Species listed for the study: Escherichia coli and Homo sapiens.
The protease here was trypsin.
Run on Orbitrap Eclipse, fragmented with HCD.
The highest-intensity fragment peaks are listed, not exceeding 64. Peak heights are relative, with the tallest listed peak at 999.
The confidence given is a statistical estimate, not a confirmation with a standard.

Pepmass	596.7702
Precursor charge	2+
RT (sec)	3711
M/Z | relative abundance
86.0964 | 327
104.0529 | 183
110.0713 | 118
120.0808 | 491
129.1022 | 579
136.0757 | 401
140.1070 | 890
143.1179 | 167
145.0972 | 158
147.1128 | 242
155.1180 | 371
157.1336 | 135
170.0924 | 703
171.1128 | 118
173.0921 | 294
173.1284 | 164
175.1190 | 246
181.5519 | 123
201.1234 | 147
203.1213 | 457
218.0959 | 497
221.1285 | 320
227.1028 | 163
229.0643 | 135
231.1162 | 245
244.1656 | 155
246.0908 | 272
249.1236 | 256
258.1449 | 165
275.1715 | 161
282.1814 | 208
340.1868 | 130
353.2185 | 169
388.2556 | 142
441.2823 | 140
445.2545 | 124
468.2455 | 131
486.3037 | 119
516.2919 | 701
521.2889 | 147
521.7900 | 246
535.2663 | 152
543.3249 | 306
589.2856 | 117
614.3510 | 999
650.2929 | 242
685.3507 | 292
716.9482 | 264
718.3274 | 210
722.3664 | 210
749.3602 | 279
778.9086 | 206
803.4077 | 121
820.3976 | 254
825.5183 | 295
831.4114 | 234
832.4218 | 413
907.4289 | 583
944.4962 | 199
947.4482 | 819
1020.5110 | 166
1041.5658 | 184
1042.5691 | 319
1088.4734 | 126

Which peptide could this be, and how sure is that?
NMDSMPELQK
Reliability: 99%

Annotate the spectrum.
{"86.0964": "imm L/I", "104.0529": "imm M", "129.1022": "y1-H2O+", "147.1128": "y1+", "218.0959": "a2+", "229.0643": "b2-NH3+", "246.0908": "b2+", "258.1449": "y2-NH3+", "275.1715": "y2+", "340.1868": "internal PEL", "388.2556": "y3+", "468.2455": "internal PELQ", "614.3510": "y5+", "832.4218": "y7+", "947.4482": "y8+"}

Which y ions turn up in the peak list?
y1, y2, y3, y5, y7 and y8.

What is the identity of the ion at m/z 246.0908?
The ion b2+ gives the peak at m/z 246.0908; it corresponds to the first 2 residues (NM), charge 1+.

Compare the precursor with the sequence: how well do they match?
Theory gives m/z 596.7705; the error is then -0.5 ppm.